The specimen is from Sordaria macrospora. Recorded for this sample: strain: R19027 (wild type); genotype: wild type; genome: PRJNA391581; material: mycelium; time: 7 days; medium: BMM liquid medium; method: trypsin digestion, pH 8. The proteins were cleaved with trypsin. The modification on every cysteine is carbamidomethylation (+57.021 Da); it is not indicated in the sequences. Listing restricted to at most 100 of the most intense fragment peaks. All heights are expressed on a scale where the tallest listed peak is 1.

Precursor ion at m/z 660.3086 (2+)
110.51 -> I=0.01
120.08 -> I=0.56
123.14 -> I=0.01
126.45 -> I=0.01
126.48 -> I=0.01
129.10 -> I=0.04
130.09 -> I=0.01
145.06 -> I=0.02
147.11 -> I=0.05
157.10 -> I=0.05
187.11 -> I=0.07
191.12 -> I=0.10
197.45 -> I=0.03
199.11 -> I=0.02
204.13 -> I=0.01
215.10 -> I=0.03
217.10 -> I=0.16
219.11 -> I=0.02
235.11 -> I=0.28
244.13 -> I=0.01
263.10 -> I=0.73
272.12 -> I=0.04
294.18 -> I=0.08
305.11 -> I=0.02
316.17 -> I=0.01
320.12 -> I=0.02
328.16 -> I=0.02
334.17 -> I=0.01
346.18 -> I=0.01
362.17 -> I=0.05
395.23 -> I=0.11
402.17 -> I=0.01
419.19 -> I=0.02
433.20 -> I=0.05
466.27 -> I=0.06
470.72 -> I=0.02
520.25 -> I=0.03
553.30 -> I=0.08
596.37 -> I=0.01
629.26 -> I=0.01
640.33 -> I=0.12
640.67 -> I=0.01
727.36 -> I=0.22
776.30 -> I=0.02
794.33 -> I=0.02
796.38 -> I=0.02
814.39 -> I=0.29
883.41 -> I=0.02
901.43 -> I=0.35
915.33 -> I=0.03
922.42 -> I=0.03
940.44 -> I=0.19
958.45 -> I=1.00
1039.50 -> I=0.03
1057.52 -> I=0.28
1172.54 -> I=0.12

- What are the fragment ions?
  147.11  y1 +K
294.18  y2 +F
395.23  y3 +T
466.27  y4 +A
553.30  y5 +S
640.33  y6 +S
727.36  y7 +S
814.39  y8 +S
901.43  y9 +S
958.45  y10 +G
1057.52  y11 +V
1172.54  y12 +D
263.10  b2 +FD
362.17  b3 +V
419.19  b4 +G
129.10  y1-H2O
130.09  y1-NH3
796.38  y8-H2O
883.41  y9-H2O
940.44  y10-H2O
470.72  y10-H2O^2
1039.50  y11-H2O
520.25  y11-H2O^2
235.11  a2
334.17  a3
145.06  internal GS
157.10  internal VG
187.11  internal DV-CO
215.10  internal DV
244.13  internal VGS
272.12  internal DVG
120.08  Imm-F

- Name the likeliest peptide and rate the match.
  FDVGSSSSSATFK, probability 99%

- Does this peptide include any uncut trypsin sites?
  Count: 0.